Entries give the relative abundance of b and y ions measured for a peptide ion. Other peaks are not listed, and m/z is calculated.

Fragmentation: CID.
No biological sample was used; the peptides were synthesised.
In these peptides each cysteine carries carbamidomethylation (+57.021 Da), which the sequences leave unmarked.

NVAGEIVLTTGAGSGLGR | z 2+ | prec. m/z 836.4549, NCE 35
285.156	2	b3
345.224	4	y3
402.246	22	y4
471.220	7	b5
489.278	29	y5
546.299	69	y6
584.304	18	b6
617.337	38	y7
665.870	2	y14++
674.358	100	y8
683.372	29	b7
729.899	8	y16++
775.406	69	y9
779.433	36	y17++
796.456	42	b8
876.453	89	y10
897.504	32	b9
989.537	71	y11
998.552	22	b10
1055.573	10	b11
1088.606	49	y12
1126.610	42	b12
1183.632	23	b13
1201.690	19	y13
1270.664	22	b14
1327.685	3	b15
1330.733	3	y14
1387.754	9	y15
1440.769	25	b16
1458.791	5	y16
1497.791	5	b17

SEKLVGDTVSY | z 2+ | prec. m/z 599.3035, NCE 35
182.081	22	y1
217.082	4	b2
269.113	63	y2
345.177	8	b3
368.182	6	y3
458.261	20	b4
465.251	7	b9++
469.229	22	y4
491.266	13	y9++
508.767	90	b10++
555.787	13	y10++
557.329	100	b5
584.256	12	y5
614.351	10	b6
641.278	54	y6
729.378	37	b7
740.346	18	y7
830.425	9	b8
853.430	8	y8
929.494	83	b9
981.525	19	y9
1016.526	49	b10

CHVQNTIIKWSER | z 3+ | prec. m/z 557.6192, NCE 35
175.119	12	y1
199.086	4	b3++
263.116	1	b4++
289.140	2	y4++
298.097	25	b2
304.162	4	y2
320.137	1	b5++
353.188	12	y5++
370.661	12	b6++
391.194	12	y3
397.165	11	b3
409.730	11	y6++
427.203	8	b7++
466.272	4	y7++
483.745	4	b8++
516.795	6	y8++
525.224	15	b4
547.792	5	b9++
573.817	10	y9++
577.273	56	y4
637.846	22	y10++
639.267	5	b5
640.832	8	b10++
684.348	4	b11++
687.380	100	y11++
705.368	35	y5
740.314	21	b6
748.869	9	b12++
755.910	4	y12++
818.452	26	y6
853.398	18	b7
931.536	4	y7
966.483	15	b8
1094.578	1	b9

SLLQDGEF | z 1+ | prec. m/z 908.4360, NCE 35
314.207	5	b3
442.266	10	b4
467.177	2	y4
557.293	16	b5
595.236	37	y5
614.314	10	b6
708.320	45	y6
743.357	100	b7

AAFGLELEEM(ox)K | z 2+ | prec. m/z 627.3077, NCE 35
290.150	4	b3
294.148	7	y2
347.171	6	b4
423.191	17	y3
460.255	20	b5
552.233	38	y4
556.271	100	y9++
589.298	22	b6
591.789	5	y10++
665.317	35	y5
702.382	25	b7
794.360	50	y6
831.425	19	b8
907.444	14	y7
960.467	6	b9
964.466	30	y8
1107.503	10	b10
1111.534	6	y9

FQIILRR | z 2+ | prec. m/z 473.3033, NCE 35
175.119	63	y1
276.134	100	b2
279.198	7	y4++
331.220	8	y2
335.740	24	y5++
386.247	2	b6++
389.218	32	b3
399.769	23	y6++
444.304	33	y3
502.302	9	b4
557.388	29	y4
615.386	4	b5
670.472	36	y5
771.488	64	b6
798.531	1	y6

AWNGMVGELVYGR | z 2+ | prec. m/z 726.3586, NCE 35
232.140	7	y2
258.124	6	b2
372.167	3	b3
395.204	40	y3
429.188	3	b4
446.748	2	y8++
494.272	23	y4
560.229	11	b5
597.800	10	y11++
607.356	19	y5
659.297	26	b6
690.840	5	y12++
716.318	9	b7
736.399	10	y6
793.420	100	y7
845.361	7	b8
892.489	51	y8
958.445	12	b9
1023.529	10	y9
1057.514	26	b10
1080.551	21	y10
1194.594	25	y11
1220.577	11	b11
1277.598	2	b12

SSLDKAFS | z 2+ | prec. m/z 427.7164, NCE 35
175.071	36	b2
226.629	1	y4++
253.118	13	y2
288.155	4	b3
324.155	2	y3
340.684	28	y6++
375.195	20	b7++
384.200	7	y7++
403.182	6	b4
452.250	7	y4
531.277	6	b5
567.277	54	y5
602.314	18	b6
680.361	100	y6
749.383	78	b7
767.393	4	y7

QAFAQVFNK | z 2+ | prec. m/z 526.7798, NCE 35
200.103	17	b2
254.150	1	y4++
261.156	28	y2
318.179	2	y5++
347.171	27	b3
353.698	14	y6++
408.224	90	y3
418.208	18	b4
427.232	41	y7++
462.751	2	y8++
507.293	100	y4
546.267	3	b5
635.351	63	y5
645.336	7	b6
706.388	46	y6
792.404	8	b7
853.457	41	y7
906.447	7	b8
924.494	5	y8

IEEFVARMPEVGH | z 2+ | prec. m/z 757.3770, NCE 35
213.098	2	y2
243.134	5	b2
312.167	19	y3
372.177	9	b3
413.205	2	y7++
423.229	2	b7++
441.209	6	y4
448.724	2	y8++
488.750	3	b8++
498.258	4	y9++
519.245	7	b4
537.276	1	b9++
538.262	73	y5
571.792	26	y10++
601.797	4	b10++
618.313	4	b5
636.314	42	y11++
651.332	14	b11++
669.302	25	y6
679.842	27	b12++
689.350	10	b6
700.835	23	y12++
825.404	33	y7
845.452	45	b7
896.441	65	y8
976.492	94	b8
995.509	30	y9
1073.545	5	b9
1142.578	16	y10
1202.587	61	b10
1271.620	13	y11
1301.656	77	b11
1358.677	100	b12